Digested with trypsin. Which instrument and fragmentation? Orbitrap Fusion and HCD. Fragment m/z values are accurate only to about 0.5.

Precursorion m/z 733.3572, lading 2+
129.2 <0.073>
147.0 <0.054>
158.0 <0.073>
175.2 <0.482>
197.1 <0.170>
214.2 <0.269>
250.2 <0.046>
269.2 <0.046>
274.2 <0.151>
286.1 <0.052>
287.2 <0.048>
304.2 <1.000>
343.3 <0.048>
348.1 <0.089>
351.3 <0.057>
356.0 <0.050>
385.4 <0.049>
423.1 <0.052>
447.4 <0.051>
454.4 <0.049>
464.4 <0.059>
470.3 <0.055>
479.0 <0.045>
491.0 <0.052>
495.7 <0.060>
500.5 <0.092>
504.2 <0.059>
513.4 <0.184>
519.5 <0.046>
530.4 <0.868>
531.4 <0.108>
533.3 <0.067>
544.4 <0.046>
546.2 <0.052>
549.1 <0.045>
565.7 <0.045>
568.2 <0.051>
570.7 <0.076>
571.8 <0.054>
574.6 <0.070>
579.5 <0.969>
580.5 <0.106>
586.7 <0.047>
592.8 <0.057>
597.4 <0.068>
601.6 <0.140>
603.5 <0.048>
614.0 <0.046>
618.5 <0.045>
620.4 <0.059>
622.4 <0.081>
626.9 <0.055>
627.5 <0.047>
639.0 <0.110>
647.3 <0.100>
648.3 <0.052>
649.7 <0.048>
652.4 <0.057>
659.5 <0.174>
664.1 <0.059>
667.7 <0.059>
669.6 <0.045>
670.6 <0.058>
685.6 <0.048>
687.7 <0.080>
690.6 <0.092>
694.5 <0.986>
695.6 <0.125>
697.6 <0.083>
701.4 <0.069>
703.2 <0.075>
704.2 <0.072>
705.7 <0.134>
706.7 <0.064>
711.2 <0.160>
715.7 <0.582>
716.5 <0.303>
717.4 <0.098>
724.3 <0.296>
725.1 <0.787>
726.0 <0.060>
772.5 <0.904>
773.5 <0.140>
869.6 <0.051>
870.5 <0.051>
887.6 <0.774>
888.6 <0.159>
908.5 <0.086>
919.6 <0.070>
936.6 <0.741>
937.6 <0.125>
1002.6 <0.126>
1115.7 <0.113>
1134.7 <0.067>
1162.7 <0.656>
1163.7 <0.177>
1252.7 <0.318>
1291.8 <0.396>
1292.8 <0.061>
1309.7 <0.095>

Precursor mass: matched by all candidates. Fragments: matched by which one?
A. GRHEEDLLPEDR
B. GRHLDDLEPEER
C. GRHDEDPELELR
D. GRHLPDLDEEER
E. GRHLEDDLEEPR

Selected: B, GRHLDDLEPEER.

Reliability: 0.99
Fragment ions:
175.2: y1
197.1: b2-NH3
214.2: b2
304.2: y2
351.3: b3
447.4: b4-NH3
464.4: b4
513.4: y4-NH3
530.4: y4
531.4: y4+i
579.5: b5
580.5: b5+i
626.9: y10²⁺
659.5: y5
694.5: b6
695.6: b6+i
724.3: prec-H2O²⁺
772.5: y6
773.5: y6+i
869.6: y7-H2O
870.5: y7-NH3
887.6: y7
888.6: y7+i
908.5: a8
919.6: b8-NH3
936.6: b8
937.6: b8+i
1002.6: y8
1115.7: y9
1162.7: b10
1163.7: b10+i
1252.7: y10
1291.8: b11
1292.8: b11+i